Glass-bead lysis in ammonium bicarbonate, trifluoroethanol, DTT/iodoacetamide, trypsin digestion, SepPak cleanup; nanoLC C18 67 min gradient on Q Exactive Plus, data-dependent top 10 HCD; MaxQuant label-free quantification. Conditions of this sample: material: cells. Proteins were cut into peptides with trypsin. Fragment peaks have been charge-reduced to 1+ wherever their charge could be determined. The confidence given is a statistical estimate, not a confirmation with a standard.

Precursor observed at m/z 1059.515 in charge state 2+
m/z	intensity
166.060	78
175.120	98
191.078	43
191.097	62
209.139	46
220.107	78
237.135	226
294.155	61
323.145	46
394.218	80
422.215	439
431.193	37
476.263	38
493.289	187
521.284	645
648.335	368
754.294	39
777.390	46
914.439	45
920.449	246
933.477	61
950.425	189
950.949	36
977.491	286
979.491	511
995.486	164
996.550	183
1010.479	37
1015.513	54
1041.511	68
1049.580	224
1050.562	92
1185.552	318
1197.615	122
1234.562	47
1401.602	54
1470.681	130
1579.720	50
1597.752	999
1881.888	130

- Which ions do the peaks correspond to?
  648.335 -> y6; 777.390 -> y7; 914.439 -> y8; 1185.552 -> y11; 1597.752 -> y15; 1881.888 -> y19; 237.135 -> b2; 294.155 -> b3; 422.215 -> b5; 521.284 -> b6; 933.477 -> b10; 1470.681 -> b15; 950.949 -> b19^2+; 1579.720 -> y15-18; 209.139 -> a2; 394.218 -> a5; 493.289 -> a6; 323.145 -> internal HGGA; 431.193 -> internal EPGF

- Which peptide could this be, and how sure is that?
  VHGGAVPVSEPSSHEPGFEAK - confident

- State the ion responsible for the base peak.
  m/z 1597.752 = y15; the last 15 residues (PVSEPSSHEPGFEAK), charge 1+.

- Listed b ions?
  b2, b3, b5, b6, b10, b15 and b19.

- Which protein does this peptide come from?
  Glucitol operon repressor (srlR3, A0ABY3ZB19), residues 58 to 78.